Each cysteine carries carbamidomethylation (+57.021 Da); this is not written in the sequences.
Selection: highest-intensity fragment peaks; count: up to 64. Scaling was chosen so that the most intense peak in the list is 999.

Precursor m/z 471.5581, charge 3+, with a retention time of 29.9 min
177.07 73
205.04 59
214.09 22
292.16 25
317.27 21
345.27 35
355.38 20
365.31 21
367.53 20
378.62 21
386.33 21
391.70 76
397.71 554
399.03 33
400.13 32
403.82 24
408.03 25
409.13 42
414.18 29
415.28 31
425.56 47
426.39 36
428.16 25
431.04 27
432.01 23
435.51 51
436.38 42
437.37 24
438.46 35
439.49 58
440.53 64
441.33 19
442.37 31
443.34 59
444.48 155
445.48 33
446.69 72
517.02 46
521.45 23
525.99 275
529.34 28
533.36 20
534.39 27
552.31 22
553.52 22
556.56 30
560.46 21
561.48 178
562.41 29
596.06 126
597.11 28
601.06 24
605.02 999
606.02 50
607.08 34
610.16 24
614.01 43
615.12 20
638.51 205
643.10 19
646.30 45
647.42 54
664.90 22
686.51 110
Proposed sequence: GFSAYAHSQVAM[Oxidation]K
How sure: 0.75
Next best: something else (prob. 0.25)
Observed mass: 1411.652 Da
Matched peaks: b2+ (205.04) | b3+ (292.16) | y11-H2O+++ (397.71) | y8++ (444.48) | y9++ (525.99) | y10++ (561.48) | y11-H2O++ (596.06) | y11++ (605.02)

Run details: For digestion, trypsin was used. Expect fragment mass errors of up to 0.5 m/z.